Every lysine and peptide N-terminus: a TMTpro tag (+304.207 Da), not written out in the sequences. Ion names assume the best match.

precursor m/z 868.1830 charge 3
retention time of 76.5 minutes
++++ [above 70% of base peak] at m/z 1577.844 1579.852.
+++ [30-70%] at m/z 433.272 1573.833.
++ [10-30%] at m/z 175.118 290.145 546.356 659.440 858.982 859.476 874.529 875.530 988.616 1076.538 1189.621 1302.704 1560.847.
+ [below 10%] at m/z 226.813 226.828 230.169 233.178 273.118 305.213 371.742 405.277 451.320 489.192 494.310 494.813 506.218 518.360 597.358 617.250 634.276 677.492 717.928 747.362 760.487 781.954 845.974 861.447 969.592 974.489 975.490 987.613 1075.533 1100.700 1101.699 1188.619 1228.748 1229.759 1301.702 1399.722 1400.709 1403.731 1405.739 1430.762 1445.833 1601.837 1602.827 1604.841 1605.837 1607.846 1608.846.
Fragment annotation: 305.213 tag ion, 405.277 a1, 433.272 b1, 451.320 y1, 597.358 b5(2+), 677.492 y3, 717.928 b7(2+), 781.954 b8(2+), 969.592 y5
Peptide matches:
- QKAQEIQQAYELIK	0.90
Molecular formula: C99[13C]21H199N23[15N]6O33
Calculated monoisotopic mass: 2601.5312 Da
Mass error: -1.5 ppm
Intensity explained: 9%
Bond coverage: 7 of 13
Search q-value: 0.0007
Order not fixed by the main ion series: K2-E5, I6-Q7, Y10-E11
Likely interfering peptide: QILTNIIQSEDR, 2+, precursor 867.49. Ions: 175.118 y1, 290.145 y2, 506.218 y4, 546.356 b2, 634.276 y5, 659.440 b3, 747.362 y6, 760.487 b4, 874.529 b5, 974.489 y8, 987.613 b6, 1075.533 y9, 1100.700 b7, 1188.619 y10, 1228.748 b8, 1301.702 y11

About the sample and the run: The proteins had been digested by trypsin. For these measurements the instrument was Orbitrap Fusion Lumos.